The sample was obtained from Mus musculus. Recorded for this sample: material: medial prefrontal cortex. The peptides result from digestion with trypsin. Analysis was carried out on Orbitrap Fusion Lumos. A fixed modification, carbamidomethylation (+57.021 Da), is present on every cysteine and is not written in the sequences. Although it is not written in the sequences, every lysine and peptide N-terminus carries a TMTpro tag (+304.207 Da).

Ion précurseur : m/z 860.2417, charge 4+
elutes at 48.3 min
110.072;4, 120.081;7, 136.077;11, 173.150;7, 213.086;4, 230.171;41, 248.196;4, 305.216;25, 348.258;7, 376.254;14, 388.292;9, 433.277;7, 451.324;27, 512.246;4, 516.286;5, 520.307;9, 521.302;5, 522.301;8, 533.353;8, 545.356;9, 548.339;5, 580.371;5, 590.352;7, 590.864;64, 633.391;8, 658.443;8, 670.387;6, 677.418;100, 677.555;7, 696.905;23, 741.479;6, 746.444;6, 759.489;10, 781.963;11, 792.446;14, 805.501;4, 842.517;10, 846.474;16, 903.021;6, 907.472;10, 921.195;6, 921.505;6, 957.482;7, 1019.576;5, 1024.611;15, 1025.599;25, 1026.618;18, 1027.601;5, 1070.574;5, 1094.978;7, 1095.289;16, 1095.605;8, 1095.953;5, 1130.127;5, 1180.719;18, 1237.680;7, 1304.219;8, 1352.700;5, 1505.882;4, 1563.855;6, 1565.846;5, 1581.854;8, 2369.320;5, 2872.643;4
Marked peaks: y1 +K 451.324, y2 +E 580.371, y3 +P 677.418, y4 +D 792.446, y5 +D 907.472, y6^2+ +K 670.387, b1 +A 376.254, b2 +G 433.277, b3 +S 520.307, b4 +L 633.391, b5^2+ +K 533.353, b6 +D 1180.719, b6^2+ 590.864, b8^2+ +PD 696.905, b9^2+ +V 746.444, b10^2+ +A 781.963, b11^2+ +E 846.474, b12^2+ +L 903.021, b17^3+ 921.195, a1 348.258, internal DP 213.086, internal KD 548.339, imm(F) 120.081, cleaved tag 305.216
Potential peptides:
1. AGSLKDPDVAELFFKDDPEK, high, 99%
Modifications: only the fixed ones; Error: +4.1 ppm; Share of listed intensity explained: 55%; Backbone bonds with an ion: 17 of 19; Taxon: Mus musculus; Observed mass: 3436.938 Da; Order taken from the database: P7-D8